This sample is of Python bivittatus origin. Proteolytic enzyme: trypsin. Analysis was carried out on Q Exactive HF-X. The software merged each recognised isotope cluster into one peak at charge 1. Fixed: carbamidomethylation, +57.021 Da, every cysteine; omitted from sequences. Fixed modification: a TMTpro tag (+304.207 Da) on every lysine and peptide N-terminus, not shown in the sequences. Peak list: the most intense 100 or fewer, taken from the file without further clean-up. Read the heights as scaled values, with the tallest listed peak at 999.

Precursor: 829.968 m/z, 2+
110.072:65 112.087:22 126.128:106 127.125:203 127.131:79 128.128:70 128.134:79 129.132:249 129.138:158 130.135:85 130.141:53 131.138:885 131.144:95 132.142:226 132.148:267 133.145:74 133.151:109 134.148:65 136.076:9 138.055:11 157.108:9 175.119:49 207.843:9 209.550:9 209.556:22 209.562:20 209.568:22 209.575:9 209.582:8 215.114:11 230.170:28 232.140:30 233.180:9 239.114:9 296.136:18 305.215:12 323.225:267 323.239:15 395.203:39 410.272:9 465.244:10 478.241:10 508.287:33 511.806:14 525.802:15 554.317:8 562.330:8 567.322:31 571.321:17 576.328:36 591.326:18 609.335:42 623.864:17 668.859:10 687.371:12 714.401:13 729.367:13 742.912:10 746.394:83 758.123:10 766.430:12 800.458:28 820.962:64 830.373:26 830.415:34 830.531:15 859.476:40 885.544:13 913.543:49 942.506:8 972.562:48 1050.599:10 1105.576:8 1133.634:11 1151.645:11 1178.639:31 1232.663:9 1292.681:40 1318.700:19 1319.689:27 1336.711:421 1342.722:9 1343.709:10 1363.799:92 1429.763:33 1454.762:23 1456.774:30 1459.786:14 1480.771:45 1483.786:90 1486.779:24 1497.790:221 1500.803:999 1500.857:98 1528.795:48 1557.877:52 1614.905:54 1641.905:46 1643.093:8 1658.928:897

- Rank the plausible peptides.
  TGHSLLHTLYGR, 99%

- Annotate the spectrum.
  H immonium at 110.072, R-17 immonium at 112.087, reporter ion at 126.128, reporter ion at 127.125, reporter ion at 127.131, reporter ion at 128.128, reporter ion at 128.134, reporter ion at 129.132, reporter ion at 129.138, reporter ion at 130.135, reporter ion at 130.141, reporter ion at 131.138, reporter ion at 131.144, reporter ion at 132.142, reporter ion at 132.148, reporter ion at 133.145, reporter ion at 133.151, reporter ion at 134.148, Y immonium at 136.076, y_1-18 at 157.108, y_1 at 175.119, y_2-17 at 215.114, y_2 at 232.140, whole tag at 305.215, y_3 at 395.203, y_4 at 508.287, b_7^2 at 525.802, b_8-18^2 at 567.322, b_8^2 at 576.328, y_5-18 at 591.326, y_5 at 609.335, b_9-18^2 at 623.864, b_4 at 687.371, b_10^2 at 714.401, y_6-17 at 729.367, b_11^2 at 742.912, y_6 at 746.394, b_5 at 800.458, p-18^2 at 820.962, y_7 at 859.476, a_6 at 885.544, b_6 at 913.543, y_8 at 972.562, b_7 at 1050.599, b_8-18 at 1133.634, b_8 at 1151.645, y_10-18 at 1178.639, p at 1658.928